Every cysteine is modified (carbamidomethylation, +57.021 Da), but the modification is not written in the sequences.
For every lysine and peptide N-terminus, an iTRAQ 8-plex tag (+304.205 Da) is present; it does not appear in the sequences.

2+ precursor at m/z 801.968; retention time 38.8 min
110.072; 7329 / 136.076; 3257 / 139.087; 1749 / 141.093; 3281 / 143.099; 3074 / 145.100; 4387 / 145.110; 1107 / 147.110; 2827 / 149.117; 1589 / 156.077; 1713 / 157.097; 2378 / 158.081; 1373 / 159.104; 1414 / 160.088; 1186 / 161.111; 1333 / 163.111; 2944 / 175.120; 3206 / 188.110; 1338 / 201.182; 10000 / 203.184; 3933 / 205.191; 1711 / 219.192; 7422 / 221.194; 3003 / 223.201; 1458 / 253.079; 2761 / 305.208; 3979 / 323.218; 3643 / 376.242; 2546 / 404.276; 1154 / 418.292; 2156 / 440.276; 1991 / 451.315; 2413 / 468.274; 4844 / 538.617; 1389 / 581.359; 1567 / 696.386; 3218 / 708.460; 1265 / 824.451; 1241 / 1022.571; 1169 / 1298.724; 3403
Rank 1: YLDQAGSKL 70%
Measured neutral mass: 1601.921 Da
Peak annotations:
| m/z | ion |
|---|---|
| 136.08 | imm. Y |
| 440.28 | a1 |
| 468.27 | b1 |
| 581.36 | b2 |
| 696.39 | b3 |
| 708.46 | y4 |
| 824.45 | b4 |
| 1022.57 | y7 |

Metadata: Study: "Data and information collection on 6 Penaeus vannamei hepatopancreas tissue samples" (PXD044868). The sample originates from Penaeus vannamei. Proteolysis: trypsin. What were the spectra measured on? Q Exactive HF.